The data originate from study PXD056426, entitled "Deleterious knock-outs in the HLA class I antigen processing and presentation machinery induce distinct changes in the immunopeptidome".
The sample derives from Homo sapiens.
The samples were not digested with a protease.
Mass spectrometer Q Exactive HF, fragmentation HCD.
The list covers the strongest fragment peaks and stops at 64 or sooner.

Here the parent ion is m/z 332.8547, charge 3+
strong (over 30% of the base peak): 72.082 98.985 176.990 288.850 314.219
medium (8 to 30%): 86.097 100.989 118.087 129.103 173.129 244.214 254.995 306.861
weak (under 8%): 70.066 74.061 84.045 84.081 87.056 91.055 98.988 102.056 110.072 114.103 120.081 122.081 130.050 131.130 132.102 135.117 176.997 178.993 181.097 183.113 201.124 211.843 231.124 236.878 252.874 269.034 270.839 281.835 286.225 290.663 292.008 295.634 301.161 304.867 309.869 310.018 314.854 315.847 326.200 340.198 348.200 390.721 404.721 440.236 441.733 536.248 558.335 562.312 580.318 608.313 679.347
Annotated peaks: 118.087: y1 +V; 201.124: b2 +SL; 580.318: b5 +NKH; 290.663: b5 2+; 340.198: b6 2+ +V; 404.721: b7 2+ +E; 440.236: b8 2+ +A; 183.113: b2-H2O; 562.312: b5-H2O; 173.129: a2; 72.082: imm(V); 84.045: imm(E-H2O); 84.081: imm(K-NH3); 86.097: imm(L/I); 87.056: imm(N); 102.056: imm(E); 110.072: imm(H)
Suggested sequence: SLNKHVEAV
Probability correct: 98%
Elemental formula: C43H73N13O14
Mass error: +2.3 ppm
Intensity explained: 25%
Source protein: Small glutamine-rich tetratricopeptide repeat-containing protein alpha (SGTA, O43765)
Residues: 171-179
Protein's organism: Homo sapiens
Measured neutral mass: 995.542 Da